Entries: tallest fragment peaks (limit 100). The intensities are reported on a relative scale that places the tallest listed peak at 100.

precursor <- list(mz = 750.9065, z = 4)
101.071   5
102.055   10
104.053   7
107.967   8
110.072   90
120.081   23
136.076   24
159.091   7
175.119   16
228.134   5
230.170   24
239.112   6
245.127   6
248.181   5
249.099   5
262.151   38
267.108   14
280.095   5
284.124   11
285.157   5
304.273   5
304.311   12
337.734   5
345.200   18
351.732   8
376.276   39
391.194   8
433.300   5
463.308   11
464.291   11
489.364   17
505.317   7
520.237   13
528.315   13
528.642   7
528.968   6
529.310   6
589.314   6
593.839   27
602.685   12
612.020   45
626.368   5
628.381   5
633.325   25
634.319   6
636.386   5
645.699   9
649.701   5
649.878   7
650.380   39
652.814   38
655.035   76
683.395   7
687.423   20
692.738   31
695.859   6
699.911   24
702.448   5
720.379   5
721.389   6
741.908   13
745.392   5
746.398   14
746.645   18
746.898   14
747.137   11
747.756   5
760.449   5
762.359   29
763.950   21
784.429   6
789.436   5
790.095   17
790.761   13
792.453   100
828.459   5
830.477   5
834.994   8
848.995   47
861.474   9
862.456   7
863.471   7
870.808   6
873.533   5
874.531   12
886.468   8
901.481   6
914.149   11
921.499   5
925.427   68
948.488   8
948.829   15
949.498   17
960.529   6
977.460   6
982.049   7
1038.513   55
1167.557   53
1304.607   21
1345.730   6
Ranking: {"(+229.16)-DK(+229.16)PQQMIVQGIHELYELEESR": "99%"}
PTMs: a TMT 6/10/11-plex tag on the N-terminus and a TMT 6/10/11-plex tag on K2; Molecular formula: C126[13C]8H216N32[15N]2O41S; Calculated mass: 2999.5792 Da; Error: +5.9 ppm; Intensity explained: 69%; Precursor neutral mass: 2999.597 Da; Residues whose order the peaks leave open: P3-Q4
Peak assignments:
101.07: imm. Q
102.06: imm. E
104.05: imm. M
110.07: imm. H
136.08: imm. Y
175.12: y1
228.13: int(VQ)
230.17: cleaved tag
239.11: int(HE-CO)
245.13: y2-NH3
249.10: int(HE-H2O)
262.15: y2
267.11: int(HE)
285.16: int(VQG)
345.20: b1
351.73: b2^2+
391.19: y3
464.29: b4^2+
520.24: y4
528.32: b5^2+
593.84: b6^2+
612.02: b12^3+
633.33: y5
650.38: b7^2+
652.81: y10^2+
655.04: b13^3+
692.74: b14^3+
699.91: b8^2+
702.45: b2
746.40: p-H2O^4+
746.65: p-NH3^4+
746.90: p-NH3^4+ 13C
762.36: y6
763.95: b9^2+
790.10: b16^3+
792.45: b10^2+
849.00: b11^2+
870.81: b18^3+
925.43: y7
982.05: b13^2+
1038.51: y8
1167.56: y9
1304.61: y10

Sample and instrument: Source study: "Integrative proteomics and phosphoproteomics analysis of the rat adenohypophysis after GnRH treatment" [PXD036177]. This one is from Rattus norvegicus. Conditions of this sample: material: adenohypophysis; multiplexed conditions: negative control and GnRH (gonadorelin) treated. The peptides come from proteins digested with trypsin. Fragmentation was carried out by HCD, with Q Exactive HF as the instrument.